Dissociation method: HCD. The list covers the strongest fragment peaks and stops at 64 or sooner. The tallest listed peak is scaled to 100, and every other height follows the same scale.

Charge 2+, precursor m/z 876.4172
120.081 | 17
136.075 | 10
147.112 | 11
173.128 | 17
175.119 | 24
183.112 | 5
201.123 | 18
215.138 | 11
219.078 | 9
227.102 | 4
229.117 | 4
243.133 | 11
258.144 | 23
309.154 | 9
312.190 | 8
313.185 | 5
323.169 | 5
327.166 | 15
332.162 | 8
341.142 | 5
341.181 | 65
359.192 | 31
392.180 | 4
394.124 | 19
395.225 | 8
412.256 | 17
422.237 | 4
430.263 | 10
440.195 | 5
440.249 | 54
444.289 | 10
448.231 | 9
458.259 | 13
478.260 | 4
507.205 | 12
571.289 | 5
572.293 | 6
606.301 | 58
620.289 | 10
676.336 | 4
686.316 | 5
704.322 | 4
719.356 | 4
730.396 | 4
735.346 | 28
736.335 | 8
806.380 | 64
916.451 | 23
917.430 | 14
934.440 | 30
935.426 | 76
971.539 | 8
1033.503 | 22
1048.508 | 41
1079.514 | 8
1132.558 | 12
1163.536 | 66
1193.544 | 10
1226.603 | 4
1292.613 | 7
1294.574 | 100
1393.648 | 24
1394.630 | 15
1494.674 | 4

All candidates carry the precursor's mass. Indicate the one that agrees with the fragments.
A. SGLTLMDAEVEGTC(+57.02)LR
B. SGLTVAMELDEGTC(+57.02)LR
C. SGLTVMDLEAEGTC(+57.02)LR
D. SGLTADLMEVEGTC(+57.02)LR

C, which is SGLTVMDLEAEGTC(+57.02)LR.

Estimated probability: 0.98
Identified fragments: y11 (1294.57); y8 (935.43); y10 (1163.54); b4-H2O (341.18); y7 (806.38); y5 (606.30); b5-H2O (440.25); y9 (1048.51); b4 (359.19); y6 (735.35); y1 (175.12); y12 (1393.65); b3 (258.14); internal TV (201.12); internal TV-CO (173.13); b5 (458.26); internal LT (215.14); internal LE (243.13); a5 (430.26); y3 (448.23); internal TVM (332.16); internal TV-H2O (183.11); b6-H2O (571.29); b7-H2O (686.32); internal DL (229.12); y13 (1494.67); a7 (676.34); b7 (704.32)